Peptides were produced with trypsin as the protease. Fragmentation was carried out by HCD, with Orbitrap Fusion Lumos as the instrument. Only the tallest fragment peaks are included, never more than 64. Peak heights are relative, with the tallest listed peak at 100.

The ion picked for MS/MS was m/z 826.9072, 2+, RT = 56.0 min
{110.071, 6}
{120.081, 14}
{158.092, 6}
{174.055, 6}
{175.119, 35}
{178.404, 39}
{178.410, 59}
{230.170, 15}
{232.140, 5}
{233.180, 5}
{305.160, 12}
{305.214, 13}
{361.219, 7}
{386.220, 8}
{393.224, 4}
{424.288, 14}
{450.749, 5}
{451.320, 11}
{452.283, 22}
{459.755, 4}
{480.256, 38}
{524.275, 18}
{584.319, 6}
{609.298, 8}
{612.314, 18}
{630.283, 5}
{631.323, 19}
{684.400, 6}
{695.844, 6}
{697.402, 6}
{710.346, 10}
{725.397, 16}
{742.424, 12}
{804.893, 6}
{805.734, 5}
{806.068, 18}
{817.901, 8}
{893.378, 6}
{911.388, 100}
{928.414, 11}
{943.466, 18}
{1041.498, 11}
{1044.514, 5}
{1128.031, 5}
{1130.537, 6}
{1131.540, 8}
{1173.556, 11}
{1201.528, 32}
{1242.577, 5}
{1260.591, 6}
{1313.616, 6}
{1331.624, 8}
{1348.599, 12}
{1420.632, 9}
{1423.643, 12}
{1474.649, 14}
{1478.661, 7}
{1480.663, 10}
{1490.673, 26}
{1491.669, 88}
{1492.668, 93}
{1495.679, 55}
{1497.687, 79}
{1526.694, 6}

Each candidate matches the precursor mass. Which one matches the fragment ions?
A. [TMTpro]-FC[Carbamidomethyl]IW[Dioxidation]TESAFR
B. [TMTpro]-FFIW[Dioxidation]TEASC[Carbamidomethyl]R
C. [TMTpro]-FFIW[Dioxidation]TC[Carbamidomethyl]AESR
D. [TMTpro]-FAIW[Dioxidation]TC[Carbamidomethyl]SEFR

A: [TMTpro]-FC[Carbamidomethyl]IW[Dioxidation]TESAFR.

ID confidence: 0.90
Assignments:
- 120.081: imm. F
- 158.092: y1-NH3
- 175.119: y1
- 305.160: y2-NH3
- 305.214: cleaved tag
- 393.224: y3
- 424.288: a1
- 452.283: b1
- 480.256: y4
- 584.319: a2
- 609.298: y5
- 612.314: b2
- 697.402: a3
- 710.346: y6
- 725.397: b3
- 817.901: p-H2O(2+)
- 911.388: y7-NH3
- 928.414: y7
- 943.466: b4
- 1041.498: y8
- 1044.514: b5
- 1173.556: b6
- 1201.528: y9
- 1242.577: b7-H2O
- 1260.591: b7
- 1313.616: b8-H2O
- 1331.624: b8